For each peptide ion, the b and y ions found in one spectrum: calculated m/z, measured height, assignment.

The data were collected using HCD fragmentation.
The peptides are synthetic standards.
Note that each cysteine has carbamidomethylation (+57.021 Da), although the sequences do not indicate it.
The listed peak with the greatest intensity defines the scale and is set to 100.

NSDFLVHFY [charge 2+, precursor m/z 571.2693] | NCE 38
182.081 (10) y1+
202.082 (47) b2+
283.142 (2) y4++
317.109 (18) b3+
329.150 (28) y2+
413.218 (1) y6++
464.178 (3) b4+
466.208 (100) y3+
565.277 (28) y4+
577.262 (2) b5+
678.361 (18) y5+
825.429 (10) y6+
940.456 (5) y7+
1027.488 (2) y8+

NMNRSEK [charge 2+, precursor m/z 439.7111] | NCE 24
147.113 (57) y1+
246.091 (21) b2+
276.155 (4) y2+
363.187 (9) y3+
366.658 (4) b6++
382.690 (50) y6++
516.235 (8) b4+
519.289 (7) y4+
603.267 (10) b5+
633.331 (100) y5+
732.309 (82) b6+
764.372 (25) y6+

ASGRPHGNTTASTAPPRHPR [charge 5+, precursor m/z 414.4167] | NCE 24
159.076 (25) b2+
175.119 (10) y1+
216.098 (8) b3+
253.817 (5) y6+++
272.172 (4) y2+
331.696 (9) y5++
340.190 (10) y9+++
372.199 (6) b4+
380.222 (81) y6++
389.191 (23) b8++
415.741 (45) y7++
437.213 (9) b14+++
466.265 (62) y8++
469.248 (20) y13+++
469.252 (20) b5+
490.239 (21) b10++
509.781 (100) y9++
525.757 (15) b11++
545.299 (55) y10++
569.273 (7) b12++

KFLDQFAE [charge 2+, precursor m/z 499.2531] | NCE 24
148.060 (100) y1+
219.098 (53) y2+
276.171 (3) b2+
316.674 (8) b5++
366.166 (10) y3+
389.255 (13) b3+
390.208 (16) b6++
425.727 (12) b7++
494.225 (2) y4+
504.282 (7) b4+
609.251 (3) y5+
632.340 (42) b5+
722.336 (3) y6+
779.409 (73) b6+
850.446 (60) b7+

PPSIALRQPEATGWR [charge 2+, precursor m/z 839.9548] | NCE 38
175.119 (100) y1+
195.113 (17) b2+
282.145 (39) b3+
395.229 (33) b4+
418.220 (15) y3+
466.266 (20) b5+
519.267 (17) y4+
579.350 (14) b6+
590.305 (64) y5+
631.349 (8) b12++
699.386 (6) y12++
735.451 (27) b7+
742.902 (9) y13++
752.899 (7) b14++
791.428 (41) y14++
816.400 (84) y7+
863.510 (15) b8+
944.458 (49) y8+
1089.605 (31) b10+
1318.711 (9) b13+
1504.791 (12) b14+

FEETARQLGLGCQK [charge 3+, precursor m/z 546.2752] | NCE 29
147.113 (20) y1+
275.171 (3) y2+
277.118 (20) b2+
406.161 (3) b3+
431.706 (3) b7++
492.223 (8) y4+
565.809 (5) y10++
573.301 (4) b10++
605.308 (7) y5+
616.332 (26) y11++
662.329 (17) y6+
680.854 (100) y12++
745.375 (42) y13++

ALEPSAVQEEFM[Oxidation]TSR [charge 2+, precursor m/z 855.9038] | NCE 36
175.119 (16) y1+
185.128 (100) b2+
262.151 (21) y2+
314.171 (9) b3+
363.199 (21) y3+
510.234 (15) y4+
569.293 (6) b6+
657.302 (23) y5+
699.322 (11) y12++
786.345 (31) y6+
915.388 (46) y7+
1043.446 (74) y8+
1142.515 (32) y9+
1213.552 (18) y10+
1300.584 (19) y11+
1397.637 (23) y12+

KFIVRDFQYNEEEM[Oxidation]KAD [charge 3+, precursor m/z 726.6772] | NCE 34
134.045 (22) y1+
205.082 (24) y2+
276.171 (34) b2+
322.716 (2) b5++
333.177 (100) y3+
380.229 (10) b6++
389.255 (15) b3+
453.763 (12) b7++
480.212 (27) y4+
488.323 (5) b4+
517.793 (25) b8++
599.324 (12) b9++
609.255 (10) y5+
644.424 (5) b5+
656.346 (11) b10++
720.867 (15) b11++
738.297 (9) y6+
785.388 (13) b12++
845.854 (2) y13++
849.910 (10) b13++
867.340 (5) y7+
895.388 (2) y14++
923.427 (7) b14++
951.931 (7) y15++
981.383 (6) y8+
1025.465 (8) y16++
1034.578 (20) b8+
1144.446 (2) y9+
1197.641 (3) b9+

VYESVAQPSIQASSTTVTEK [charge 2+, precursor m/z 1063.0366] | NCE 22
377.203 (7) y3+
479.214 (6) b4+
578.282 (13) b5+
649.319 (10) b6+
777.378 (26) b7+
923.468 (5) y9+
1051.527 (8) y10+
1348.695 (100) y13+
1476.754 (11) y14+
1547.791 (18) y15+
1548.754 (14) b15+

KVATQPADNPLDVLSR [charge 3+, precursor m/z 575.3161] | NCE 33
175.119 (16) y1+
228.171 (5) b2+
237.655 (1) y4++
262.151 (12) y2+
264.661 (4) b5++
299.208 (5) b3+
313.187 (8) b6++
348.706 (3) b7++
375.235 (23) y3+
400.237 (41) y7++
406.219 (1) b8++
457.259 (2) y8++
463.241 (6) b9++
474.303 (40) y4+
511.767 (3) b10++
528.314 (46) b5+
568.309 (1) b11++
589.330 (100) y5+
598.817 (5) y11++
625.367 (1) b6+
625.822 (1) b12++
696.404 (6) b7+
702.414 (25) y6+
798.423 (1) y15++
799.467 (36) y7+
811.431 (13) b8+
913.510 (5) y8+
925.474 (26) b9+
1028.537 (7) y9+
1099.574 (1) y10+
1196.627 (1) y11+

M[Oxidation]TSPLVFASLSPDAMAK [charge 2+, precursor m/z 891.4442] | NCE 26
147.113 (41) y1+
249.090 (87) b2+
336.122 (22) b3+
546.259 (32) b5+
632.307 (39) y6+
645.328 (26) b6+
719.339 (38) y7+
723.887 (37) y14++
792.396 (19) b7+
832.423 (19) y8+
863.433 (46) b8+
919.455 (30) y9+
990.492 (47) y10+
1137.561 (100) y11+
1236.629 (35) y12+
1446.766 (50) y14+

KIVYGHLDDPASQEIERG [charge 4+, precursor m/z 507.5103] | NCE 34
232.140 (18) y2+
237.637 (4) y4++
242.186 (5) b2+
341.255 (5) b3+
349.703 (3) b6++
361.183 (34) y3+
380.201 (2) b10+++
406.245 (2) b7++
432.891 (3) b12+++
463.758 (8) b8++
474.267 (67) y4+
504.318 (2) b4+
521.272 (100) b9++
569.798 (28) b10++
603.310 (74) y5+
605.317 (23) b11++
648.833 (7) b12++
698.398 (6) b6+
731.368 (16) y6+
811.482 (2) b7+
818.400 (14) y7+
926.509 (2) b8+
1041.536 (13) b9+
1209.626 (1) b11+

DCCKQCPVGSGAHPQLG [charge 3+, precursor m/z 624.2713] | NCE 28
189.123 (3) y2+
276.065 (18) b2+
346.628 (4) b5++
414.235 (17) y4+
426.643 (23) b6++
436.096 (5) b3+
475.170 (18) b7++
510.267 (27) y11++
524.704 (11) b8++
551.294 (3) y5+
553.215 (3) b9++
564.190 (5) b4+
590.282 (5) y12++
679.352 (9) y7+
692.249 (10) b5+
718.359 (5) y14++
729.290 (3) b13++
766.384 (13) y8+
798.375 (20) y15++
823.406 (100) y9+
841.845 (4) b15++
852.280 (38) b6+
922.474 (11) y10+
1019.527 (16) y11+
1048.401 (1) b8+

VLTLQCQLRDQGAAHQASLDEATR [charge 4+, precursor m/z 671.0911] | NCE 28
175.119 (1) y1+
213.160 (31) b2+
276.167 (1) y2+
314.207 (10) b3+
347.204 (2) y3+
427.292 (1) b4+
476.246 (5) y4+
495.746 (1) y9++
555.350 (1) b5+
556.816 (1) b9++
564.276 (6) y10++
564.626 (1) b15+++
575.947 (3) y16+++
591.273 (4) y5+
599.794 (2) y11++
607.313 (1) b16+++
613.642 (2) y17+++
635.313 (1) y12++
656.328 (3) y18+++
663.823 (2) y13++
704.357 (2) y6+
709.671 (14) y19+++
727.853 (2) y14++
752.358 (29) y20+++
785.366 (1) y15++
790.052 (26) y21+++
791.389 (7) y7+
823.735 (100) y22+++
861.430 (12) y23+++
862.427 (14) y8+
863.417 (3) y16++
990.485 (3) y9+
1064.003 (1) y19++
1127.544 (1) y10+
1128.033 (1) y20++
1198.581 (1) y11+